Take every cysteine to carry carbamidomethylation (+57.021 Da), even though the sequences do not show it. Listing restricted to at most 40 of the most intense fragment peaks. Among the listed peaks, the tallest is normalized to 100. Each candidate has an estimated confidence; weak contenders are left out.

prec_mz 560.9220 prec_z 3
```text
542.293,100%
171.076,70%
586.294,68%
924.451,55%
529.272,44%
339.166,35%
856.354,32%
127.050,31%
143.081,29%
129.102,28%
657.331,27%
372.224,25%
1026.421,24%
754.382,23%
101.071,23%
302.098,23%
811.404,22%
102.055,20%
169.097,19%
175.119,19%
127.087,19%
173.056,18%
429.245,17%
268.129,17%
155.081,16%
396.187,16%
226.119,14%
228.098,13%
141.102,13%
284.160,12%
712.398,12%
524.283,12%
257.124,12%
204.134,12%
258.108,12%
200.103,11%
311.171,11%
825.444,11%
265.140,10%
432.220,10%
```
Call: DGEAGAQGAP[+15.9949]GPAGPAGER
Est. probability: 0.90
Close rivals: nothing close
Chemical formula: C67H105N23O28; Monoisotopic mass: 1679.7499 Da; Mass error: -3.4 ppm; Cleavages seen: 10 of 18; Source protein: Collagen alpha-1(I) chain (Col1a1, P11087); Residues whose order the peaks leave open: D1-G2, A4-A9, A16-E18
Assigned peaks: 586.294 is y6, 924.451 is y10, 529.272 is y5, 339.166 is internal-AP[+15.9949]GP, 657.331 is y7, 754.382 is y8, 101.071 is imm(Q), 302.098 is b3, 811.404 is y9, 102.055 is imm(E), 175.119 is y1, 173.056 is b2, 268.129 is internal-P[+15.9949]GP, 396.187 is internal-P[+15.9949]GPAG, 226.119 is internal-GPA, 257.124 is internal-GAQ, 258.108 is internal-GEA, 200.103 is internal-AGA, 265.140 is y5(2+), 432.220 is y4

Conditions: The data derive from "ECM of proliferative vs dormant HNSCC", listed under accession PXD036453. Species listed for the study: Homo sapiens and Mus musculus. The study characterizes the extracellular matrix composition of proliferative versus dormant head and neck squamous cell carcinoma (HEp3) xenografts to identify ECM niche components that instruct tumor cell dormancy. Tumors were decellularized to enrich insoluble ECM proteins, which were analysed by label-free proteomics. Proteins were subjected to digestion with trypsin. Tandem mass spectra were obtained on LTQ Orbitrap Velos.